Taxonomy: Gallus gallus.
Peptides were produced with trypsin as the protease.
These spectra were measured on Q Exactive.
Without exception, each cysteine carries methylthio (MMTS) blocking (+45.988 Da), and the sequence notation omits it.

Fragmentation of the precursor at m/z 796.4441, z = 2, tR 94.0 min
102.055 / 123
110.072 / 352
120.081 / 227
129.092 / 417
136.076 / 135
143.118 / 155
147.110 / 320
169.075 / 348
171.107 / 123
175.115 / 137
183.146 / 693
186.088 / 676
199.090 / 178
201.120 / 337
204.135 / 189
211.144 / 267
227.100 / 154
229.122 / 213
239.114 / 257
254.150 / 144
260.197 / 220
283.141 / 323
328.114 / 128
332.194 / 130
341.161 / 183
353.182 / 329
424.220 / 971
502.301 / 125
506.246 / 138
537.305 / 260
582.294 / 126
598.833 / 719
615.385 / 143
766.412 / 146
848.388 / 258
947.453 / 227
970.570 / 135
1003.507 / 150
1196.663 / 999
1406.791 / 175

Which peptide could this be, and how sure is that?
1. GQPLPENLQLAVQGK [99%]

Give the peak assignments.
{"102.06": "immonium E", "186.09": "b2", "204.14": "y2", "283.14": "b3", "332.19": "y3", "502.30": "y5", "598.83": "y11 2+", "615.39": "y6", "970.57": "y9", "1196.66": "y11", "1406.79": "y13"}

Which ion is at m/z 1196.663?
The ion observed at m/z 1196.663 is y11. It represents the last 11 residues (PENLQLAVQGK), charge 1+.

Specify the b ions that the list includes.
b2 and b3.

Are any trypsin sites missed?
No missed sites.

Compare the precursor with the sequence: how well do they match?
The expected m/z is 796.4438, making the error +0.4 ppm.